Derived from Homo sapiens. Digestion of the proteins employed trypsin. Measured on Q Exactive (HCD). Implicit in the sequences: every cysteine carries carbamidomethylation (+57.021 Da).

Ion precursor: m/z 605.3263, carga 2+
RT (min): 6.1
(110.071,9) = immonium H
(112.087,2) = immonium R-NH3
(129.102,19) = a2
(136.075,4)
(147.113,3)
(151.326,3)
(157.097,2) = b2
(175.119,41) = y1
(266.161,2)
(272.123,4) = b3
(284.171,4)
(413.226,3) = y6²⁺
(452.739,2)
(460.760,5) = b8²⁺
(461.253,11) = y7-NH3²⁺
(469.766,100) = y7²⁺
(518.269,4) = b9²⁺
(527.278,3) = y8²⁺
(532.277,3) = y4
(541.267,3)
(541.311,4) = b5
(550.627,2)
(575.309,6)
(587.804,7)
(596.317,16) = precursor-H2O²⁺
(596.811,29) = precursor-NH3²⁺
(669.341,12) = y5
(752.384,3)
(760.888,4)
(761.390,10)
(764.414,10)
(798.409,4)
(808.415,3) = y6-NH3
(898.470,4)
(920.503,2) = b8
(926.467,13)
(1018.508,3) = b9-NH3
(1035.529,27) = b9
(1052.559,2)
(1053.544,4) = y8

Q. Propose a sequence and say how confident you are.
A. GVDIRHNKDR
Estimated probability: 0.99

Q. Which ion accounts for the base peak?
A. The annotation at m/z 469.766 is y7²⁺, which stands for the last 7 residues (IRHNKDR), charge 2+.